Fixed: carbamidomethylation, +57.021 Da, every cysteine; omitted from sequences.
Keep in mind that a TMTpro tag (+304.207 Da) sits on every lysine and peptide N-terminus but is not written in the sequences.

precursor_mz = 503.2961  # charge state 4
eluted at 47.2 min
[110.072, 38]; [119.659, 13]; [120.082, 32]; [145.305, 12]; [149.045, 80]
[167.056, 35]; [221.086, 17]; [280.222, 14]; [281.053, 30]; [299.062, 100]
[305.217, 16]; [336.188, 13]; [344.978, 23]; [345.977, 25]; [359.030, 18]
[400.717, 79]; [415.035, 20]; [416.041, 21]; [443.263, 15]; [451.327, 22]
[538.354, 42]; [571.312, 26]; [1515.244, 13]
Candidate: GHTAEILDFALSK
Confidence in the match: 90%
Modified residues: only the fixed ones
Monoisotopic mass: 2009.1443 Da
Backbone bonds with an ion: 5 of 12
Organism: Mus musculus
Measured neutral mass: 2009.155 Da
Annotated peaks:
[110.072, 38] <imm(H)>; [119.659, 13] <unassigned>; [120.082, 32] <imm(F)>; [145.305, 12] <unassigned>; [149.045, 80] <unassigned>
[167.056, 35] <unassigned>; [221.086, 17] <unassigned>; [280.222, 14] <unassigned>; [281.053, 30] <unassigned>; [299.062, 100] <unassigned>
[305.217, 16] <tag ion>; [336.188, 13] <b4++>; [344.978, 23] <unassigned>; [345.977, 25] <unassigned>; [359.030, 18] <unassigned>
[400.717, 79] <b5++>; [415.035, 20] <unassigned>; [416.041, 21] <unassigned>; [443.263, 15] <unassigned>; [451.327, 22] <y1>
[538.354, 42] <y2>; [571.312, 26] <b8++>; [1515.244, 13] <unassigned>

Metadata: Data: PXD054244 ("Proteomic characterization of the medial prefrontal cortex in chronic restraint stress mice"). The biological source of the sample is Mus musculus. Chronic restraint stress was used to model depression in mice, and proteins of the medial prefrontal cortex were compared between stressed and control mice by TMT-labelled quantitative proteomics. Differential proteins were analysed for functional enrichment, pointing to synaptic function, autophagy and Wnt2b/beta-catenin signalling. The proteins were cleaved with trypsin. Acquisition was done on Orbitrap Fusion Lumos.